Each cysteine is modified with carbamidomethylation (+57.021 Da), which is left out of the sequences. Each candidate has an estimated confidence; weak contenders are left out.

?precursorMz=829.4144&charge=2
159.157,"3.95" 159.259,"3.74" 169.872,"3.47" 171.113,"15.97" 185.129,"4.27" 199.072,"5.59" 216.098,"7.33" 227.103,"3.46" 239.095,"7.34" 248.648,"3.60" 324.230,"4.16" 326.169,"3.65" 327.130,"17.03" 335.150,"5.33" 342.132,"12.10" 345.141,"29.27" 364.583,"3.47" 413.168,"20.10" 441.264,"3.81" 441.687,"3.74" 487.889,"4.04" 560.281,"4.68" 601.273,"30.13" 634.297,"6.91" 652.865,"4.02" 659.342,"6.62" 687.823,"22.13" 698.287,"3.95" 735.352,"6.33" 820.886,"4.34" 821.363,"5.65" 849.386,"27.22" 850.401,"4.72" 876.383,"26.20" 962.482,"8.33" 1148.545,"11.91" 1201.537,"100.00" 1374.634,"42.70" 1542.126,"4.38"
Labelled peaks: 634.30 [y5+]; 735.35 [y6+ +T]; 849.39 [y7+ +N]; 962.48 [y8+ +I]; 1148.55 [y10+ +DA]; 1374.63 [y12+ +PE]; 687.82 [y12++]; 171.11 [b2+ +VA]; 820.89 [precursor-NH3++]; 342.13 [internal PED]; 413.17 [internal PEDA]
Top hit: VALPEDAINTAQCQK
Assignment confidence: 99%
Other candidates: -
PTMs: only the fixed ones; Formula: C69H116N20O25S; Precursor error: +0.1 ppm; Matched intensity: 37%; Protein: Protein FAM76A (CELE_K04F10.7, O44772); Residues: 14-28; Precursor neutral mass: 1656.814 Da

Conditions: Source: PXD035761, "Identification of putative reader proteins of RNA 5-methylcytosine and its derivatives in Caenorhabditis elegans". Taxon: Caenorhabditis elegans. Sample conditions: material: whole worm lysate, RNA bait pulldown; time: gravid adult; medium: NGM plates with E. coli HB101. The proteins were cleaved with trypsin. Spectra from Q Exactive. These are deconvoluted peaks, so an ion of higher charge, the precursor included, can appear at its 1+ m/z.